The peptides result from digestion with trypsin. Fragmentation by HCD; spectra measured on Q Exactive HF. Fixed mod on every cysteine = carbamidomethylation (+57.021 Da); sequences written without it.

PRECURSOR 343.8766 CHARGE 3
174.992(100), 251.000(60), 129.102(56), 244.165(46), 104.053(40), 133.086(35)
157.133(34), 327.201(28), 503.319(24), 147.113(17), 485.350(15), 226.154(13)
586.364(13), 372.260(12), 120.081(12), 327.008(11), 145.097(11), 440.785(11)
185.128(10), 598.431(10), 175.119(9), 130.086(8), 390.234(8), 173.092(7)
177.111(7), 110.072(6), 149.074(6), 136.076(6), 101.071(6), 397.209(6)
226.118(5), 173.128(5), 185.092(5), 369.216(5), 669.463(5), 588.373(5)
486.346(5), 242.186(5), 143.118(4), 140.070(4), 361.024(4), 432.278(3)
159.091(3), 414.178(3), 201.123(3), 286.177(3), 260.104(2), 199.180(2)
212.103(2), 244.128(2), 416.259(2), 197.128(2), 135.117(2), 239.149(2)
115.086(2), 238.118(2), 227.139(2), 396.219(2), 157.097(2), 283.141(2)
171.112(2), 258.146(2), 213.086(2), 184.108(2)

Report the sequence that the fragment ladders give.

A precursor at m/z 343.8766 with charge 3+ means a neutral mass of 1028.608 Da.

y series, C-terminal residue first, counted from water plus a proton (19.018):
y1 147.113: +128.095 = K
y2 244.165: +97.052 = P
y3 372.260: +128.095 = K
y4 485.350: +113.090 = L/I
y5 598.431: +113.081 = L/I
y6 669.463: +71.032 = A
From the last y ion up to MH+: 360.15 = a stretch of undetermined residues

Partial sequence: [360.15 Da]ALLKPK. Any L could be I.

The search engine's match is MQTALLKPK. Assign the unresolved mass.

- MQT: calculated 360.147, observed 360.15
Its calculated mass is 1028.605 Da, and the precursor gives 1028.608.

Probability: 0.99
Annotation:
- Q immonium, 101.071
- M immonium, 104.053
- y1-H2O, 129.102
- y1-NH3, 130.086
- y1, 147.113
- y2-H2O, 226.154
- y2-NH3, 227.139
- y2, 244.165
- b2, 260.104
- int(TAL), 286.177
- y3, 372.260
- b4-H2O, 414.178
- y8-H2O(2+), 440.785
- y4, 485.350
- y5, 598.431
- y6, 669.463